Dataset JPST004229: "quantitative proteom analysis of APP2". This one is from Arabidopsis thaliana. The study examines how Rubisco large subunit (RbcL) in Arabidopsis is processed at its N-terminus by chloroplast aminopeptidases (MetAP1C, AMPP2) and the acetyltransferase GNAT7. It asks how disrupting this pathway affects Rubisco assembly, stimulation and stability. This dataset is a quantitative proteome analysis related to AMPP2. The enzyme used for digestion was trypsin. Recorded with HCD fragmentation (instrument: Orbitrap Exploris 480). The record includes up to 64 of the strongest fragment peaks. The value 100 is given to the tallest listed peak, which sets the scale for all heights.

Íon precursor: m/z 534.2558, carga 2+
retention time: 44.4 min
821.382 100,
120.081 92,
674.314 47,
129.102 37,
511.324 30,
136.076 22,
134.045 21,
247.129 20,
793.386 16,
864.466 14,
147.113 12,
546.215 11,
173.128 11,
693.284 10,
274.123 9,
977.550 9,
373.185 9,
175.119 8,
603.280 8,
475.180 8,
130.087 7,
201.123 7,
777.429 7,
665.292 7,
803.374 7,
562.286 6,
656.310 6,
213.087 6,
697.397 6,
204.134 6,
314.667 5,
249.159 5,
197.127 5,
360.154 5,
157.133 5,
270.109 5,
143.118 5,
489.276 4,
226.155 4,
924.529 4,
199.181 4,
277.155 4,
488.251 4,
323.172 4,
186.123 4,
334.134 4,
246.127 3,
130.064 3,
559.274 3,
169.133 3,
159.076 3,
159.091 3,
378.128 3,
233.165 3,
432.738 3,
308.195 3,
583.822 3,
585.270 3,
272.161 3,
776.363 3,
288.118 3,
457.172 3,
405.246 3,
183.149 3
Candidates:
  KPDFDAFID | firm
Formula: C50H70N10O16
Calculated mass: 1066.4971 Da
Backbone bonds with an ion: 6 of 8
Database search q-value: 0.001
Measured neutral mass: 1066.497 Da
Order not shown by the fragments: K1-P2, D3-F4
Peak identities:
821.382 100 b7,
120.081 92 F immonium,
674.314 47 b6,
129.102 37 unknown,
511.324 30 unknown,
136.076 22 unknown,
134.045 21 y1,
247.129 20 y2,
793.386 16 a7,
864.466 14 unknown,
147.113 12 unknown,
546.215 11 int(PDFDA),
173.128 11 unknown,
693.284 10 int(PDFDAF),
274.123 9 unknown,
977.550 9 unknown,
373.185 9 unknown,
175.119 8 unknown,
603.280 8 b5,
475.180 8 int(PDFD),
130.087 7 unknown,
201.123 7 unknown,
777.429 7 unknown,
665.292 7 unknown,
803.374 7 b7-H2O,
562.286 6 unknown,
656.310 6 b6-H2O,
213.087 6 int(PD),
697.397 6 unknown,
204.134 6 unknown,
314.667 5 unknown,
249.159 5 unknown,
197.127 5 unknown,
360.154 5 int(PDF),
157.133 5 unknown,
270.109 5 unknown,
143.118 5 unknown,
489.276 4 unknown,
226.155 4 b2,
924.529 4 unknown,
199.181 4 unknown,
277.155 4 unknown,
488.251 4 b4,
323.172 4 b3-H2O,
186.123 4 unknown,
334.134 4 unknown,
246.127 3 unknown,
130.064 3 unknown,
559.274 3 unknown,
169.133 3 unknown,
159.076 3 unknown,
159.091 3 unknown,
378.128 3 int(DFD),
233.165 3 unknown,
432.738 3 unknown,
308.195 3 unknown,
583.822 3 unknown,
585.270 3 b5-H2O,
272.161 3 unknown,
776.363 3 unknown,
288.118 3 unknown,
457.172 3 unknown,
405.246 3 unknown,
183.149 3 unknown